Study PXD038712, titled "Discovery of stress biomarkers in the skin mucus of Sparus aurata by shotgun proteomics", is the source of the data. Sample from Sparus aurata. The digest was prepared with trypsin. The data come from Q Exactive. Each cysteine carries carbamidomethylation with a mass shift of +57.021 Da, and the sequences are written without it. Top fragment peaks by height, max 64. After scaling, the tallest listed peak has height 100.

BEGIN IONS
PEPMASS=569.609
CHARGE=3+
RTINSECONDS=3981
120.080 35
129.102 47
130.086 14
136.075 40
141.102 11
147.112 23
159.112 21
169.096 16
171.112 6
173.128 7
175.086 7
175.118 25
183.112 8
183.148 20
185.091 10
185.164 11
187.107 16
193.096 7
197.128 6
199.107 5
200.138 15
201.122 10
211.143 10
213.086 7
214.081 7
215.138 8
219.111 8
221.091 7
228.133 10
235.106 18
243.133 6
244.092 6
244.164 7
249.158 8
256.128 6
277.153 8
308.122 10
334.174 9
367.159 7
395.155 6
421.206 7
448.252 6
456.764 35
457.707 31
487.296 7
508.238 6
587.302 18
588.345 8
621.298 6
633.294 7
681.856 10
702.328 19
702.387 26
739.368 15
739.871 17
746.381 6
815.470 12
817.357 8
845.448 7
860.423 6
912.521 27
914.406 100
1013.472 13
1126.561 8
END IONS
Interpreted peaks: imm(F) = 120.080, imm(Y) = 136.075, a2 = 159.112, b2-H2O = 169.096, y1 = 175.118, b2 = 187.107, b3-H2O = 256.128, internal-SGY = 308.122, internal-GYL = 334.174, internal-SSGY = 395.155, internal-SGYL = 421.206, y7++ = 457.707, y4 = 587.302, y5 = 702.328, y6 = 817.357, y7 = 914.406, y8 = 1013.472, y9 = 1126.561
Peptide call: VSSSGYLVPDDFHQR (prob. 99%)
Modifications: none | Elemental formula: C75H111N21O25 | Intensity explained: 42% | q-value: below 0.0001 | Species: Sparus aurata | Measured neutral mass: 1705.805 Da
Likely interfering peptide: GGIPLNTGAALR, 2+, precursor 570.33. Ions: b3 = 228.133, y5 = 487.296, y6 = 588.345, y7 = 702.387, y8 = 815.470, y9 = 912.521